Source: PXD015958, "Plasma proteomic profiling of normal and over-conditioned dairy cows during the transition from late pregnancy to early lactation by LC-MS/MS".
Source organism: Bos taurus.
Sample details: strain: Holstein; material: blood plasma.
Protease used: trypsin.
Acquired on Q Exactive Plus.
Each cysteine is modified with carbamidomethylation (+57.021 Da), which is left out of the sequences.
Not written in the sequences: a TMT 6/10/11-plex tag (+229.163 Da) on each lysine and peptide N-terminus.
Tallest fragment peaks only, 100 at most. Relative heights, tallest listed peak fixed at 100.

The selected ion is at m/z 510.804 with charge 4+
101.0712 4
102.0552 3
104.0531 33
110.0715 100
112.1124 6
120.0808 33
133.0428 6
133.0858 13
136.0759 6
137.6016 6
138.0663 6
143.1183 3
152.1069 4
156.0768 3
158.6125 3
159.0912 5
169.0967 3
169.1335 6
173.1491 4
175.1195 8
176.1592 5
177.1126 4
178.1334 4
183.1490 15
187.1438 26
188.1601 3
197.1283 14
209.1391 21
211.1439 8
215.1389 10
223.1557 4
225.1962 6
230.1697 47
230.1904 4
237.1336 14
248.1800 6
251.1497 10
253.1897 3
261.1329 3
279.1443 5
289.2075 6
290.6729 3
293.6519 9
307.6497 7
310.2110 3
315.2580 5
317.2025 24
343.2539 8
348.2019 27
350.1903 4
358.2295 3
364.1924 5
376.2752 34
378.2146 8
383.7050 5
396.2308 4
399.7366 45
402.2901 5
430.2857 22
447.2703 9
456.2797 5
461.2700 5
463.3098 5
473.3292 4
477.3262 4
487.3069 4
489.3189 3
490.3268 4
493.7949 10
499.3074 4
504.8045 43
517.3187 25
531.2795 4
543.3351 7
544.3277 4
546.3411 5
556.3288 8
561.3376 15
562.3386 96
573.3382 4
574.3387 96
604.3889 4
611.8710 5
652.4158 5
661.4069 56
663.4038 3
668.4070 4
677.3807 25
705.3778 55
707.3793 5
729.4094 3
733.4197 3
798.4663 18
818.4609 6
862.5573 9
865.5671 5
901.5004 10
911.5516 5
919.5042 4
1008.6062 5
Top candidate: SLSGMLTLPLHVGEK (99%)
Molecular formula: C86[13C]8H160N20[15N]2O25S
Calculated monoisotopic mass: 2039.1855 Da
Matched intensity: 75%
From protein: Protein HP-20 homolog (Q2KIT0)
Residues: 151-165
Species: Bos taurus
Observed mass: 2039.187 Da
Order not fixed by the main ion series: G13-E14
Labelled peaks:
102.0552 imm(E)
104.0531 imm(M)
110.0715 imm(H)
183.1490 LP-CO internal
187.1438 LT-CO internal
197.1283 LT-H2O internal
209.1391 HV-CO internal
211.1439 LP internal
215.1389 LT internal
223.1557 LH-CO internal
230.1697 intact tag
237.1336 HV internal
251.1497 LH internal
289.2075 a1
317.2025 b1
348.2019 PLH internal
376.2752 y1
399.7366 y5^2+
402.2901 a2
430.2857 b2
447.2703 y6-H2O^2+
456.2797 y6^2+
487.3069 y2-H2O
489.3189 a3
499.3074 b3-H2O
504.8045 y7^2+
517.3187 b3
544.3277 y3-H2O
546.3411 a4
556.3288 b4-H2O
562.3386 y3
574.3387 b4
611.8710 y9^2+
661.4069 y4
668.4070 y10^2+
677.3807 a5
705.3778 b5
798.4663 y5
818.4609 b6
901.5004 b7-H2O
911.5516 y6
919.5042 b7
1008.6062 y7